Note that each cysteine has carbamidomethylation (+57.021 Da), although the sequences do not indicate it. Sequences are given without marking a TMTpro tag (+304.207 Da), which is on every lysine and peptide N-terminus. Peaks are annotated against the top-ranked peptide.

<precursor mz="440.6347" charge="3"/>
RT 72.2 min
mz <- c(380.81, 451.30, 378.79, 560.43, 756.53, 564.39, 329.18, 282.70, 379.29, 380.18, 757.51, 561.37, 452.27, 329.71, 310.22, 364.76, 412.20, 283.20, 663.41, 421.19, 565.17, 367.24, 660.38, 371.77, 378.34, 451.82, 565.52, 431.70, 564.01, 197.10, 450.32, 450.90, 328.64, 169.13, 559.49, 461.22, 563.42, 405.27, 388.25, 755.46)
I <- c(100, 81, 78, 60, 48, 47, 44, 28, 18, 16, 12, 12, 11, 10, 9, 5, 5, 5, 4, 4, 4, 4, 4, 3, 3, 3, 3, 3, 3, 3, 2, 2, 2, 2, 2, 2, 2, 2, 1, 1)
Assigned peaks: 451.30 -> y1 +K; 564.39 -> y2 +L; 282.70 -> y2²⁺; 663.41 -> y3 +V; 380.81 -> y4²⁺ +P; 560.43 -> b3 +VGV; 329.18 -> b4²⁺ +P; 756.53 -> b5 +V; 378.79 -> b5²⁺; 561.37 -> b3+i; 757.51 -> b5+i
Peptide candidates:
- VGVPVLK, probability 99%
Modifications: only the fixed ones
Elemental formula: C50[13C]14H112N10[15N]4O14
Theoretical neutral mass: 1318.8834 Da
Mass error: -0.8 ppm
Bond coverage: 4 of 6
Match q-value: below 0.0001
Precursor neutral mass: 1318.882 Da

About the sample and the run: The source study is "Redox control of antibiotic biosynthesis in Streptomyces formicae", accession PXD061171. Organism: Streptomyces formicae. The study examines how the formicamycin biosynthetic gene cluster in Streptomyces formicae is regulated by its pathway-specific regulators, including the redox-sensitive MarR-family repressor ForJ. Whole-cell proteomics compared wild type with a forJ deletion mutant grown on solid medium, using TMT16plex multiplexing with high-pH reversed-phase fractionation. Experimental condition: material: whole-cell biomass; medium: SFM agar; time: 5 days growth. Digestion: trypsin. Instrument and fragmentation method: Orbitrap Eclipse, CID. Fragments were measured at unit resolution, so match them within 0.5 m/z.